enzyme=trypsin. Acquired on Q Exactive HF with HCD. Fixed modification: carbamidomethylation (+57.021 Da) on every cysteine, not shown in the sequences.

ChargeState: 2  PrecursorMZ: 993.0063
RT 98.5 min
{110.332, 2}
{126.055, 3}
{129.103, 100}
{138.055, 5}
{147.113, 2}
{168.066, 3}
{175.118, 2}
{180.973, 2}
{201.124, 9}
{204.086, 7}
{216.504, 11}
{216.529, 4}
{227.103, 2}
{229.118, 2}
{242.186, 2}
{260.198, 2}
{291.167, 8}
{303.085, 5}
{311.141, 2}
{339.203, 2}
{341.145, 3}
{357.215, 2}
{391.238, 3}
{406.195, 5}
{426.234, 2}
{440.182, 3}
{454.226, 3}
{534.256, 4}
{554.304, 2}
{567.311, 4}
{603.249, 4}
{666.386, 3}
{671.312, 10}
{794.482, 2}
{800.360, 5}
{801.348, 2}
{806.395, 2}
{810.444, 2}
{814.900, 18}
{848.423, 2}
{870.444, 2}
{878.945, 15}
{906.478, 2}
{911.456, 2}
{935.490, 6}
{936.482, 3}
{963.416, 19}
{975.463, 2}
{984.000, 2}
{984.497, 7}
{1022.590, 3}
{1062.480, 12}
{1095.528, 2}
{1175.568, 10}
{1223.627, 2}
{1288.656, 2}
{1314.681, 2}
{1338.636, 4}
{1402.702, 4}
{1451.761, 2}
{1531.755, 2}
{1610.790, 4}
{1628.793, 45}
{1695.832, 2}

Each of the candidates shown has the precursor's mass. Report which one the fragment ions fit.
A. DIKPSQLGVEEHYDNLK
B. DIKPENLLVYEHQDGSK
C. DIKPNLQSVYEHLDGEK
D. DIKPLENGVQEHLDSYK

B, that is, DIKPENLLVYEHQDGSK.

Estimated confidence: secure
Ion assignments: y1 = 147.113, y3 = 291.167, y4 = 406.195, y5 = 534.256, y6 = 671.312, y7 = 800.360, y8 = 963.416, y9 = 1062.480, y10 = 1175.568, y11 = 1288.656, y12 = 1402.702, y13 = 1531.755, y14 = 1628.793, y14(2+) = 814.900, y15(2+) = 878.945, y16(2+) = 935.490, b2 = 229.118, b3 = 357.215, b7 = 810.444, b9 = 1022.590, b11 = 1314.681, b12 = 1451.761, y1-18 = 129.103, y14-18 = 1610.790, y14-17(2+) = 806.395, y15-17(2+) = 870.444, b3-18 = 339.203, a2 = 201.124, precursor-18(2+) = 984.000, precursor-17(2+) = 984.497, internal PE = 227.103, internal IK = 242.186, internal PEN = 341.145, internal PENLL = 567.311, internal PENLLV = 666.386